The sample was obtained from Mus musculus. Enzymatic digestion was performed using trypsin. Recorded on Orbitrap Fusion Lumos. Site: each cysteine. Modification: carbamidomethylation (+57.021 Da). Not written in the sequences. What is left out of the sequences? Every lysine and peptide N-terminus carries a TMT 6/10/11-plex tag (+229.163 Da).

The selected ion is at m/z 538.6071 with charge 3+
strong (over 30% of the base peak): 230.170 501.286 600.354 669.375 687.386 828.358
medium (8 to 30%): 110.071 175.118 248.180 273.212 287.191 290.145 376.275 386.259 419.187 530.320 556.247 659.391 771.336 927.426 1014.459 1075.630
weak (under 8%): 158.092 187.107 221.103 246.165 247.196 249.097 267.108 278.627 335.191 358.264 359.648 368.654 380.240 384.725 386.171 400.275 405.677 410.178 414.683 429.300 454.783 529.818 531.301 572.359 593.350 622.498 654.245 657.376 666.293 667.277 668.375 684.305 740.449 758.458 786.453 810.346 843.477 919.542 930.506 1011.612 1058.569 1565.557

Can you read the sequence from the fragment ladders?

Precursor record: m/z 538.6071 | charge 3+ | neutral mass 1612.799 Da.

The y series goes from the C-terminus, and its starting value is water plus a proton (19.018):
y1 175.118: +156.100 = R
y2 290.145: +115.027 = D
y3 419.187: +129.042 = E
y4 556.247: +137.060 = H
y5 684.305: +128.058 = Q
y6 771.336: +87.031 = S
y7 828.358: +57.022 = G
y8 927.426: +99.068 = V
y9 1014.459: +87.033 = S
Intact peptide (MH+) less the final y ion: 599.35 = a gap (residues unknown)

b series | from N-terminus | start H+ (1.007):
b1 287.191: +286.184 = G with the terminal +229.16
b2 386.259: +99.068 = V
b3 501.286: +115.027 = D
b4 600.354: +99.068 = V
b5 687.386: +87.032 = S
b6 786.453: +99.067 = V
b7 843.477: +57.024 = G
b8 930.506: +87.029 = S
b9 1058.569: +128.063 = Q

Peptide matched to the spectrum: GVDVSVGSQHEDR, computed mass 1612.801 Da.

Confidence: confident, 99%
Assignments: 501.286 -> b3, 828.358 -> y7, 687.386 -> b5, 600.354 -> b4, 669.375 -> b5-H2O, 230.170 -> whole tag, 556.247 -> y4, 175.118 -> y1, 419.187 -> y3, 290.145 -> y2, 659.391 -> a5, 110.071 -> H immonium, 771.336 -> y6, 927.426 -> y8, 1014.459 -> y9, 386.259 -> b2, 287.191 -> b1, 278.627 -> y4++, 358.264 -> a2, 414.683 -> y7++, 810.346 -> y7-H2O, 684.305 -> y5, 843.477 -> b7, 667.277 -> y5-NH3, 386.171 -> y6++, 249.097 -> internal-HE-H2O, 410.178 -> internal-GSQH, 187.107 -> internal-VS, 158.092 -> y1-NH3, 666.293 -> y5-H2O, 786.453 -> b6, 267.108 -> internal-HE, 758.458 -> a6, 930.506 -> b8, 1058.569 -> b9, 572.359 -> a4, 405.677 -> y7-H2O++